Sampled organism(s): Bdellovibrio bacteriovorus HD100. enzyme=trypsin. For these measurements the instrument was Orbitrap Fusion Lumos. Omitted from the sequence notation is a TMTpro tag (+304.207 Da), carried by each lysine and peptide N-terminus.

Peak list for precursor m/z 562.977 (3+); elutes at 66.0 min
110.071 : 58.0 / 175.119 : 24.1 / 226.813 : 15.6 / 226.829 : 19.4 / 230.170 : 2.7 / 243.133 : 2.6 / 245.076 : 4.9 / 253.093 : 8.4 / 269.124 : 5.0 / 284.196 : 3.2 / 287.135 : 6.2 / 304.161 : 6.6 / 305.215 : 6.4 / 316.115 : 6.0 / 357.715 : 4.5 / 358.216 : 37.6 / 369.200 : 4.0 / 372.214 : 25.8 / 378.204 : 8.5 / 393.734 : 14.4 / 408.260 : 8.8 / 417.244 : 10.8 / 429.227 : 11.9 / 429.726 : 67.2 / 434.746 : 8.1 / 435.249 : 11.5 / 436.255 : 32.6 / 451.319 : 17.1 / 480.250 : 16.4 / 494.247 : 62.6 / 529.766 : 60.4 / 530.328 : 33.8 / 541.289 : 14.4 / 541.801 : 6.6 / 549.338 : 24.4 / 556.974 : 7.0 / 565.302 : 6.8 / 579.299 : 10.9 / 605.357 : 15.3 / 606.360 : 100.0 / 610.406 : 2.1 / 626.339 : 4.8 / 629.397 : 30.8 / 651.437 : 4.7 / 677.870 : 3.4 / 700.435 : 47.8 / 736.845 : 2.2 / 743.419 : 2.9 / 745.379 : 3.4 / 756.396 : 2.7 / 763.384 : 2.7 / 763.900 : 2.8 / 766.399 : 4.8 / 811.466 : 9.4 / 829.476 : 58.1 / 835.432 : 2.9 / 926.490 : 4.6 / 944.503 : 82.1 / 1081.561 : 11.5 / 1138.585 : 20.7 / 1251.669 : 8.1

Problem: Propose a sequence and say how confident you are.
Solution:
  MLGHDEAVLLER (confident)

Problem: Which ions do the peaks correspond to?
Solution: 175.119 = y1, 304.161 = y2, 417.244 = y3, 530.328 = y4, 629.397 = y5, 700.435 = y6, 829.476 = y7, 944.503 = y8, 1081.561 = y9, 541.289 = y9 2+, 1138.585 = y10, 1251.669 = y11, 626.339 = y11 2+, 436.255 = b1, 549.338 = b2, 606.360 = b3, 743.419 = b4, 372.214 = b4 2+, 429.726 = b5 2+, 494.247 = b6 2+, 529.766 = b7 2+, 579.299 = b8 2+, 287.135 = y2-NH3, 811.466 = y7-H2O, 926.490 = y8-H2O, 408.260 = a1, 556.974 = parent-H2O 3+, 243.133 = int. LE, 245.076 = int. DE, 253.093 = int. HD, 284.196 = int. AVL, 316.115 = int. DEA, 110.071 = immonium H, 305.215 = intact tag

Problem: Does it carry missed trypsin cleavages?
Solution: No, none.

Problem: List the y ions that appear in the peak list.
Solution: y1, y2, y3, y4, y5, y6, y7, y8, y9, y10 and y11.